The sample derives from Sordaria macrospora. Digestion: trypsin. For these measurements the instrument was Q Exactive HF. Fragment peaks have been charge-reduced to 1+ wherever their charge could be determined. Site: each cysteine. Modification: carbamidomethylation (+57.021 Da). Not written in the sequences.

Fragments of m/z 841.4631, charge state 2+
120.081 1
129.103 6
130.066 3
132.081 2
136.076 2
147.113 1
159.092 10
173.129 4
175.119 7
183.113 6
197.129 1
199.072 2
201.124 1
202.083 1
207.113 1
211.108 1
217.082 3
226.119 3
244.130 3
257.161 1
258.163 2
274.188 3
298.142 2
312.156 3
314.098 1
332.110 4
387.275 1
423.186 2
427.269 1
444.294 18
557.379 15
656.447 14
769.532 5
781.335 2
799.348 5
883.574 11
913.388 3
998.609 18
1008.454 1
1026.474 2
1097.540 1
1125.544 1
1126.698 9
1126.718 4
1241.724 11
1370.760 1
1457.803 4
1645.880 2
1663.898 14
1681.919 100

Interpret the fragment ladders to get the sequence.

The uncharged mass of the precursor at m/z 841.4631 (2+) is 1680.912 Da.

Starting from water plus a proton (19.018), the y series reads from the C-terminus:
y1 175.119: +156.101 = R
y2 274.188: +99.069 = V
y3 387.275: +113.087 = L/I
y4 444.294: +57.019 = G
y5 557.379: +113.085 = L/I
y6 656.447: +99.068 = V
y7 769.532: +113.085 = L/I
y8 883.574: +114.042 = N
y9 998.609: +115.035 = D
y10 1126.698: +128.089 = K
y11 1241.724: +115.026 = D
y12 1370.760: +129.036 = E
y13 1457.803: +87.043 = S
Last y -> MH+ (whole peptide): 224.12 = a gap (residues unknown)

b ladder, starting at 1.007 for a proton, read from the N-terminus:
b? 312.156: +311.149 = a gap (residues unknown)
b? 799.348: +487.192 = a gap (residues unknown)
b? 913.388: +114.040 = N
b? 1026.474: +113.086 = L/I
b? 1125.544: +99.070 = V

Combined: [224.12]SEDKDNLVLGLVR. These steps give only the mass of each gap. Read L as L or I.

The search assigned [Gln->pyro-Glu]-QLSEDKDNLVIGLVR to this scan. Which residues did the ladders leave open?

[Gln->pyro-Glu]-QL accounts for the 224.12 gap (calc. 224.116).
Whole peptide: calculated 1680.905 Da, measured 1680.912.

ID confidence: 99%
What each peak is: internal LS-CO at 173.129 | y(1) at 175.119 | internal LS-H2O at 183.113 | a(2) at 197.129 | internal SE-H2O at 199.072 | internal LS at 201.124 | b(2)-H2O at 207.113 | internal SE at 217.082 | internal DK at 244.130 | y(2)-NH3 at 257.161 | y(2) at 274.188 | b(3) at 312.156 | internal SED-H2O at 314.098 | internal SED at 332.110 | y(3) at 387.275 | b(4)-H2O at 423.186 | y(4)-NH3 at 427.269 | y(4) at 444.294 | y(5) at 557.379 | y(6) at 656.447 | y(7) at 769.532 | b(7)-H2O at 781.335 | b(7) at 799.348 | y(8) at 883.574 | b(8) at 913.388 | y(9) at 998.609 | b(9) at 1026.474 | b(10) at 1125.544 | y(10) at 1126.698 | y(11) at 1241.724 | y(12) at 1370.760 | y(13) at 1457.803 | precursor at 1681.919